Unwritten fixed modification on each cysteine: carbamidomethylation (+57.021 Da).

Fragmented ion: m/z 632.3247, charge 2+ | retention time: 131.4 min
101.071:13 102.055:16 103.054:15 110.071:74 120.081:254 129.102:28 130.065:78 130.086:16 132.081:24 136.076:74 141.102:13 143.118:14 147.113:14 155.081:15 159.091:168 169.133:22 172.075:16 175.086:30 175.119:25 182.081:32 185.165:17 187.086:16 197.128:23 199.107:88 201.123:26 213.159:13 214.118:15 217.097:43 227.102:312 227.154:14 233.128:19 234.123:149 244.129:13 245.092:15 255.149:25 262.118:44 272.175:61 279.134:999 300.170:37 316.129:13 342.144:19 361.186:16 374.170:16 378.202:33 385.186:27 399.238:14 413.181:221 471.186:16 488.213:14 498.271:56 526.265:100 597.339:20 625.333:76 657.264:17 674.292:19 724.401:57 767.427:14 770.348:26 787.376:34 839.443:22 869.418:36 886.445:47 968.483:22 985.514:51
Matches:
1) NFPEWIVVPY, very strong
Mods: none | Molecular formula: C64H86N12O15 | Calculated monoisotopic mass: 1262.6336 Da | Mass error: +1.0 ppm | Bonds covered: 7 of 9 | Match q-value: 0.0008 | Protein: Bm2004 (Bm2004, A0A0H5SPE4) | Location: 284-293 | Taxon: Brugia malayi | Cleavage: one end was not made by the enzyme | Order not fixed by the main ion series: N1-F2, P3-E4
What each peak is: 279.134 -> y2+, 227.102 -> PE internal, 120.081 -> immonium F, 413.181 -> PEW internal, 159.091 -> immonium W, 234.123 -> a2+, 526.265 -> PEWI internal, 199.107 -> PE-CO internal, 625.333 -> PEWIV internal, 136.076 -> immonium Y, 272.175 -> WI-CO internal, 724.401 -> PEWIVV internal, 985.514 -> b8+, 886.445 -> b7+, 262.118 -> b2+, 300.170 -> WI internal, 869.418 -> b7-NH3+, 787.376 -> b6+, 378.202 -> y3+, 182.081 -> y1+, 770.348 -> b6-NH3+, 197.128 -> VP internal, 968.483 -> b8-NH3+, 169.133 -> VP-CO internal, 674.292 -> b5+, 342.144 -> b3-NH3+, 657.264 -> b5-NH3+, 185.165 -> IV-CO internal, 471.186 -> b4-NH3+, 102.055 -> immonium E, 374.170 -> FPE internal, 245.092 -> b2-NH3+, 488.213 -> b4+, 399.238 -> WIV internal, 213.159 -> IV internal, 316.129 -> EW internal

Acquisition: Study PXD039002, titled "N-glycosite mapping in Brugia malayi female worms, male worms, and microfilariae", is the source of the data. This one is from Brugia malayi. Experimental condition: material: microfilariae; time: microfilariae; treatment: PNGase F deglycosylation in 18O water; extract: total tryptic peptides (no enrichment). Proteins were digested with trypsin. The measurements used Q Exactive as the mass spectrometer and HCD for fragmentation.